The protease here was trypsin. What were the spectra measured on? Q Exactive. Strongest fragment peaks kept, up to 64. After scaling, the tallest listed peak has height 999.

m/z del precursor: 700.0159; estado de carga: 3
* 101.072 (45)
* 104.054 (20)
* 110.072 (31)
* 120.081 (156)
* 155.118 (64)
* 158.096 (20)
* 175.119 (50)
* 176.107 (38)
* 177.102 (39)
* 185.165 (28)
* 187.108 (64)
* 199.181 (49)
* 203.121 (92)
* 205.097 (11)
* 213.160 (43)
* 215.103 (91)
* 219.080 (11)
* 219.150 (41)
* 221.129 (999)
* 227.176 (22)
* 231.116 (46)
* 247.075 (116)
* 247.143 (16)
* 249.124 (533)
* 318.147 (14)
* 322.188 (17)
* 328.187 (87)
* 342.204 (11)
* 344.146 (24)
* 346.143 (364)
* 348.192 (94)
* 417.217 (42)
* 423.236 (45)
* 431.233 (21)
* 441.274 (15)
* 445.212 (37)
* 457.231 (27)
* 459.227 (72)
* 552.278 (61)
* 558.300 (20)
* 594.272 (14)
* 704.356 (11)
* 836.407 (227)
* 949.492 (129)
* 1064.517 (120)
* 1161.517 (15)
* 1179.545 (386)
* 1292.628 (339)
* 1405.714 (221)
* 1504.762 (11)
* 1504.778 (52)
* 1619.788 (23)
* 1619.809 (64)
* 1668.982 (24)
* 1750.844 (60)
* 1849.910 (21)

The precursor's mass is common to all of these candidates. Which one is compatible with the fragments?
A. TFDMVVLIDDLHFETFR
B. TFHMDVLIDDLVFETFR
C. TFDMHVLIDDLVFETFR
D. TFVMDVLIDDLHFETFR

D
The number of matched b and y ions is 13 for A, 7 for B, 7 for C and 16 for D.

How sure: almost certain, 99%
Fragment matches:
* 175.119 = y1 +R
* 322.188 = y2 +F
* 423.236 = y3 +T
* 552.278 = y4 +E
* 836.407 = y6 +HF
* 949.492 = y7 +L
* 1064.517 = y8 +D
* 1179.545 = y9 +D
* 1292.628 = y10 +I
* 1405.714 = y11 +L
* 1504.778 = y12 +V
* 1619.809 = y13 +D
* 1750.844 = y14 +M
* 1849.910 = y15 +V
* 249.124 = b2 +TF
* 348.192 = b3 +V
* 231.116 = b2-H2O
* 221.129 = a2
* 185.165 = internal VL-CO
* 187.108 = internal DV-CO
* 199.181 = internal LI-CO
* 213.160 = internal VL
* 215.103 = internal DV
* 219.080 = internal MD-CO
* 219.150 = internal FV-CO
* 227.176 = internal LI
* 247.075 = internal MD
* 247.143 = internal FV
* 328.187 = internal DVL
* 342.204 = internal LID
* 344.146 = internal IDD
* 346.143 = internal VMD
* 441.274 = internal DVLI
* 445.212 = internal VMDV
* 457.231 = internal LIDD
* 459.227 = internal MDVL
* 104.054 = M immonium
* 110.072 = H immonium
* 120.081 = F immonium